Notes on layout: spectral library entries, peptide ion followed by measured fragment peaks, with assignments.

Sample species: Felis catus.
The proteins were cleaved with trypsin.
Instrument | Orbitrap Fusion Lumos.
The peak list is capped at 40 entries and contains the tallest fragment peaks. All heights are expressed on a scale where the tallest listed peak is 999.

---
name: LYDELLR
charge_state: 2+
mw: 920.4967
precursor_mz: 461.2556
peak_mz: [110.071,120.080,136.075,158.092,175.118,185.091,213.086,227.175,230.169,233.164,245.076,249.159,271.176,277.154,279.097,288.202,331.217,343.254,358.160,376.275,384.260,390.200,401.286,408.139,430.285,433.295,458.280,512.319,523.342,524.345,530.328,548.324,598.371,627.344,628.329,645.354,709.425,714.434,808.417,824.452]
abundance: [50,63,934,74,290,40,53,30,209,33,167,425,112,31,60,49,31,32,118,181,35,34,192,86,119,46,82,59,68,89,477,37,34,36,53,999,86,44,642,89]
annotation: [null,null,"immonium Y","y1-17","y1",null,null,"internal LL",null,null,"internal DE","a2","y2-17","b2","internal YD","y2",null,null,"internal DEL",null,"y3-17",null,"y3","internal YDE",null,null,null,"y4-18",null,null,"y4",null,null,"y5-18","y5-17","y5",null,null,"y6",null]
Certainty: very strong, 99%

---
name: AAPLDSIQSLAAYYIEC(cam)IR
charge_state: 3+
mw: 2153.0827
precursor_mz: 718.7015
peak_mz: [110.071,120.080,136.075,143.081,175.118,178.236,183.149,215.138,230.170,245.076,271.176,299.138,326.170,362.187,371.191,376.275,395.192,413.203,418.729,431.206,447.312,448.233,463.253,577.275,588.355,654.344,683.359,690.359,723.363,741.377,759.440,823.495,853.420,964.491,996.533,1016.483,1087.524,1111.563,1158.556,1358.675]
abundance: [91,447,999,124,270,468,100,122,134,152,107,97,289,130,107,182,116,164,136,102,96,306,101,467,101,92,105,634,167,157,99,157,825,146,110,401,310,96,261,111]
annotation: [null,null,"immonium Y","b2","y1",null,null,null,null,null,"y2-17",null,"internal PLD",null,null,null,null,"internal PLDS",null,"y3-17",null,"y3",null,"y4",null,"internal PLDSIQ",null,"y5",null,null,null,null,"y6",null,"b10","y7","y8",null,"y9","y11"]
Certainty: very strong, 99%

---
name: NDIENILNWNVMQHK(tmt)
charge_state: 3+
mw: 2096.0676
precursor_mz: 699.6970
peak_mz: [120.080,159.091,178.237,184.071,185.055,200.139,201.123,202.081,227.102,228.133,230.076,230.169,243.133,244.092,248.180,257.170,282.180,298.139,301.129,343.160,357.176,376.275,457.296,472.203,493.275,513.334,586.314,604.364,624.367,634.824,641.391,643.336,678.368,772.431,784.726,869.451,871.500,985.542,1171.619,1285.662]
abundance: [187,181,169,230,116,202,134,453,126,216,999,531,117,242,219,131,140,136,235,503,219,852,155,127,121,980,299,263,165,134,384,240,127,975,154,114,370,519,207,295]
annotation: [null,"immonium W",null,null,null,"internal NI-28",null,"a2",null,"internal NI","b2","tag ion","internal IE","internal EN",null,"y2^2+",null,null,"internal NW","b3","internal IEN","y1",null,"b4","y6^2+","y2","y7^2+",null,"y3-17","y8-17^2+","y3","y8^2+",null,"y4",null,"y12-17^2+","y5","y6","y7","y8"]
Certainty: very strong, 99%